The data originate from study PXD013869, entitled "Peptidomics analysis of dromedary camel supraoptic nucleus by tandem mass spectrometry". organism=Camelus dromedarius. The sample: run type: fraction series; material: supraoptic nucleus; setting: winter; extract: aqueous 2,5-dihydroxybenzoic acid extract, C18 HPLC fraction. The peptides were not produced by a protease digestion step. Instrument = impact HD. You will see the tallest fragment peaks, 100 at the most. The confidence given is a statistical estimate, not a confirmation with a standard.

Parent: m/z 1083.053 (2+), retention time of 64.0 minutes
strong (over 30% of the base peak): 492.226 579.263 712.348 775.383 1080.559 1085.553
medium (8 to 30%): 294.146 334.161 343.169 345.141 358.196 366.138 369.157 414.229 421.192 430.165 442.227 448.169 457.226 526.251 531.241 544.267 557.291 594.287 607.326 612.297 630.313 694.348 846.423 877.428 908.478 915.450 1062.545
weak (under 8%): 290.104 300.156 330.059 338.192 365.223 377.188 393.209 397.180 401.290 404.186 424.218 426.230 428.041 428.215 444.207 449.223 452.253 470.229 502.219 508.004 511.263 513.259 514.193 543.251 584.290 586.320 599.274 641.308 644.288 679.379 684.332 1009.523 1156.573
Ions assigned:
ion	m/z
y3	334.161
y4	421.192
y5	492.226
y6	579.263
y8	775.383
y9	846.423
y12	1085.553
y13	1156.573
b4	457.226
b5	544.267
b6	641.308
b7	712.348
b9	908.478
b10	1009.523
b11	1080.559
b5-H2O	526.251
b7-H2O	694.348
b11-H2O	1062.545
PVSAS internal	442.227
Putative IDs: {"LDLDSPAPVTAPAAAPVSASSDL": "almost certain"}
Mods: none | Molecular formula: C94H153N23O35 | Protein match: Adaptin ear-binding coat-associated protein 1 (Cadr_000029325, A0A5N4C5Q2) | Protein's organism: Camelus dromedarius | Precursor neutral mass: 2164.091 Da | Stretches of unproven order: L1-D4, P8-V9, P12-A14, P16-V17, S21-L23